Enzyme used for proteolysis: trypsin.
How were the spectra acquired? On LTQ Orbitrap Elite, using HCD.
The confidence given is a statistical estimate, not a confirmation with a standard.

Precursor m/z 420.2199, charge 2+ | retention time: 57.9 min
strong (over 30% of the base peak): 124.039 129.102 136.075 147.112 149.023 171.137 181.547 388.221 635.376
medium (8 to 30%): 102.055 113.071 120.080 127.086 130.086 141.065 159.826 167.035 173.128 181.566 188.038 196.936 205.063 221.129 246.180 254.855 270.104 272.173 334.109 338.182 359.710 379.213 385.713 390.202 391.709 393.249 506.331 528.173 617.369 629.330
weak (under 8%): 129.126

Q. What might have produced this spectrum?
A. GM[+15.9949]ELFVK
Match probability: 99%

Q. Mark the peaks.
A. 147.11 [y1], 246.18 [y2], 393.25 [y3], 506.33 [y4], 635.38 [y5], 391.71 [y6^2], 205.06 [b2], 334.11 [b3], 129.10 [y1-H2O], 130.09 [y1-NH3], 617.37 [y5-H2O], 359.71 [y6-CH4SO^2], 141.07 [b2-CH4SO], 629.33 [b6-CH4SO], 388.22 [precursor-CH4SO^2], 390.20 [internal ELF], 102.06 [imm(E)], 120.08 [imm(F)]

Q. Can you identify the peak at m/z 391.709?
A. The ion observed at m/z 391.709 is y6^2. It represents the last 6 residues (MELFVK), charge 2+.